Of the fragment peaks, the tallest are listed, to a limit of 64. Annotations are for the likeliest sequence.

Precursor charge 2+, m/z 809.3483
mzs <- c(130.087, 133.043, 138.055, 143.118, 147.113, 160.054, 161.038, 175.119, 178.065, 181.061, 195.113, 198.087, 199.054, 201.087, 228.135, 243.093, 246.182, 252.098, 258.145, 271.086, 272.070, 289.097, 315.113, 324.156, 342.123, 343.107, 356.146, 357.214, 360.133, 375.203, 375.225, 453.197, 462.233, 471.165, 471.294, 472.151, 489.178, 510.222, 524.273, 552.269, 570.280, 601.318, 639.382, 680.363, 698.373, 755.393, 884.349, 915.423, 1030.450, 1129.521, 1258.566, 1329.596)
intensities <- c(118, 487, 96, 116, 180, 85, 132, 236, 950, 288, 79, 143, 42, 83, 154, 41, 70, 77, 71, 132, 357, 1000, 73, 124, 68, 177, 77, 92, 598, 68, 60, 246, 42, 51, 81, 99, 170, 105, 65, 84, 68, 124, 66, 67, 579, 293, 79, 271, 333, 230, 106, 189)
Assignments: [(130.087, "y1-NH3+"), (133.043, "a1+"), (147.113, "y1+"), (195.113, "internal-PP"), (201.087, "internal-AE"), (246.182, "y2+"), (271.086, "b2-H2O+"), (272.070, "b2-NH3+"), (289.097, "b2+"), (315.113, "internal-C[Carbamidomethyl]GP"), (324.156, "internal-PPE"), (342.123, "b3-H2O+"), (343.107, "b3-NH3+"), (356.146, "internal-PEE"), (357.214, "y3-H2O+"), (360.133, "b3+"), (375.225, "y3+"), (453.197, "internal-PPEE"), (471.165, "b4-H2O+"), (472.151, "b4-NH3+"), (489.178, "b4+"), (552.269, "internal-PPEEV"), (601.318, "y5+"), (680.363, "y6-H2O+"), (698.373, "y6+"), (755.393, "y7+"), (915.423, "y8+"), (1030.450, "y9+"), (1129.521, "y10+"), (1258.566, "y11+"), (1329.596, "y12+")]
First choice: C[Carbamidomethyl]QAEVDC[Carbamidomethyl]GPPEEVK, near certain
Molecular formula: C65H104N18O26S2; Mass error: +0.6 ppm; Backbone bonds with an ion: 11 of 13; Source protein: Sushi, nidogen and EGF-like domain-containing protein 1 (SNED1, F6RXB8); Organism: Equus caballus; Precursor neutral mass: 1616.682 Da; Order not fixed by the main ion series: C1-Q2, P10-E11

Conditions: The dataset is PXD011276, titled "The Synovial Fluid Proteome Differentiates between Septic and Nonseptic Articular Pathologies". Organism of origin: Equus caballus. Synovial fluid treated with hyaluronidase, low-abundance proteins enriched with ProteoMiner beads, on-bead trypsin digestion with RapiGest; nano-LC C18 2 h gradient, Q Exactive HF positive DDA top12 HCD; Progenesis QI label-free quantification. Sample conditions: material: synovial fluid; health: osteochondrosis; extract: ProteoMiner low-abundance protein enrichment, on-bead tryptic digest. Proteolytic enzyme: trypsin.